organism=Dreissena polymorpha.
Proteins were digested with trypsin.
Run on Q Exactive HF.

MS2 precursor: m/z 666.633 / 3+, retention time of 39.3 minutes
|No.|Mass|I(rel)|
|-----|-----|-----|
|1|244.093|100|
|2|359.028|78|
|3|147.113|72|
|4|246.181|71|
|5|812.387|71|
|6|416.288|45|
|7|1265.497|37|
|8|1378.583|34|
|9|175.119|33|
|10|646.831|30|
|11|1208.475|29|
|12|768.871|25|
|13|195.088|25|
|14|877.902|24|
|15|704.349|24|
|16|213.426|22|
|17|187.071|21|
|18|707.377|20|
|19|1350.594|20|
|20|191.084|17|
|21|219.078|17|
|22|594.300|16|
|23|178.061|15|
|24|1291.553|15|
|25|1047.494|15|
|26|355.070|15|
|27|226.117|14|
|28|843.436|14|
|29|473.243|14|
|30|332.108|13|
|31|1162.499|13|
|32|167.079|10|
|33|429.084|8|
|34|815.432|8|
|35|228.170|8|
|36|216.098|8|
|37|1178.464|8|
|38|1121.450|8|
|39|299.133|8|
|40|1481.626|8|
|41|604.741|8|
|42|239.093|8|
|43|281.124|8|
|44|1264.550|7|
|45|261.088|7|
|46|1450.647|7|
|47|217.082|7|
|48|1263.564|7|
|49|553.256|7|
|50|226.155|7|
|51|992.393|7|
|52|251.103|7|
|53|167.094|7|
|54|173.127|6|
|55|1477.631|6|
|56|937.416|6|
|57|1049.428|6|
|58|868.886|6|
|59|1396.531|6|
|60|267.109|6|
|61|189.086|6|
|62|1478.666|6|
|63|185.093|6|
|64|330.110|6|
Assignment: GGEMSEDYNGAREADGIVK
Match probability: 99%
Modifications: none | Formula: C81H128N24O33S | Monoisotopic mass: 1996.8796 Da | Explained intensity: 49% | Protein: Protein disulfide-isomerase (DPMN_114495, A0A9D4QRL5) | Location: 100-118 | Protein's organism: Dreissena polymorpha | Precursor neutral mass: 1996.877 Da | Order taken from the database: G1-E3, Y8-E13, A14-D15, G16-I17
Ions assigned:
147.113 y1 +K
246.181 y2 +V
416.288 y4 +GI
646.831 y12++
704.349 y13++ +D
768.871 y14++ +E
812.387 y15++ +S
877.902 y16++ +M
244.093 b3 +GGE
1396.531 b13
228.170 y2-H2O
868.886 y16-H2O++
216.098 a3
187.071 internal-GE
189.086 internal-SE-CO
191.084 internal-MS-CO
217.082 internal-SE
219.078 internal-MS
261.088 internal-EM
332.108 internal-SED